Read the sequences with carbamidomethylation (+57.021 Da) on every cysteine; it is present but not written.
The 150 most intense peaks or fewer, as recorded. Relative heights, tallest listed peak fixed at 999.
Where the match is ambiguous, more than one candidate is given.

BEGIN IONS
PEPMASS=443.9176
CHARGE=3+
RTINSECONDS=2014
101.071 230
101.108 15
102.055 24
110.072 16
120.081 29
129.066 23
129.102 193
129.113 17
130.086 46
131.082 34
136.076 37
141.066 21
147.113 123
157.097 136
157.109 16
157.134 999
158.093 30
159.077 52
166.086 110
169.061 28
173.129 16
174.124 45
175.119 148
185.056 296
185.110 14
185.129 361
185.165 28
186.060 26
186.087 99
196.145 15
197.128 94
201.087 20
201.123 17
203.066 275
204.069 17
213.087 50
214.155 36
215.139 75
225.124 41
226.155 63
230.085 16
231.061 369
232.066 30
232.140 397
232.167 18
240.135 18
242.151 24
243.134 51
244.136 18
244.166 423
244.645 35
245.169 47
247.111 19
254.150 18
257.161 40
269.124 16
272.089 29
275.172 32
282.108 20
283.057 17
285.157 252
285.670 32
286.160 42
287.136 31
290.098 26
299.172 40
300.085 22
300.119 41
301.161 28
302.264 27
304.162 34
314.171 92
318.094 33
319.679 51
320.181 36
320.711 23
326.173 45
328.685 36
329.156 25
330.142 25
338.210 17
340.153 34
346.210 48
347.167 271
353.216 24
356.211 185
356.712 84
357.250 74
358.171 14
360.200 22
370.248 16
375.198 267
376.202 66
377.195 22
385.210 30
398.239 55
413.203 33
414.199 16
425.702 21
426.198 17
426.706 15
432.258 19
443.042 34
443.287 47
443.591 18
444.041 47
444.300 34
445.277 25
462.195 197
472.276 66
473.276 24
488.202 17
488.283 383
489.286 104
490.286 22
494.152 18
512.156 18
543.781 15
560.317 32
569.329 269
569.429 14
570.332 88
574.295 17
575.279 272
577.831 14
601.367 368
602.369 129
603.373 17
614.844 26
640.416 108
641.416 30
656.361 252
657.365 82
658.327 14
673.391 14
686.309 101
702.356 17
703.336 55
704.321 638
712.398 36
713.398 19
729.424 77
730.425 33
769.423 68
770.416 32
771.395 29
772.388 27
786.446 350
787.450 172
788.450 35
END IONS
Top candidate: TGQIEKDIVAGAK (90%)
Modifications: none | Elemental formula: C57H100N16O20 | Calculated monoisotopic mass: 1328.7300 Da | Mass error: +0.7 ppm | Cleavages seen: 8 of 12 | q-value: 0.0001
What each peak is: y1 at 147.113 | y3 at 275.172 | y4 at 346.210 | y7 at 673.391 | y12^2+ at 614.844 | b2 at 159.077 | b3 at 287.136 | b7 at 772.388 | y1-H2O at 129.102 | y1-NH3 at 130.086 | y2-NH3 at 201.123 | y3-H2O at 257.161 | y7-NH3 at 656.361 | y7-NH3^2+ at 328.685 | y11-NH3^2+ at 577.831 | b2-H2O at 141.066 | b3-H2O at 269.124 | a2 at 131.082 | imm(Q) at 101.071 | imm(K) at 101.108 | imm(E) at 102.055 | y7-NH3 isotope at 657.365
Probably co-isolated: VGQLIAER (2+), giving b2 at 157.097 | y1 at 175.119 | b3 at 285.157 | y2 at 304.162 | y3 at 375.198 | b4 at 398.239 | y4 at 488.283 | y5 at 601.367 | y6 at 729.424 | y7 at 786.446

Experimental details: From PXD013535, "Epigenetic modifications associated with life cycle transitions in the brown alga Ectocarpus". The sample comes from Ectocarpus siliculosus. Digestion was done with trypsin. Acquisition details: instrument Q Exactive HF-X, fragmentation HCD.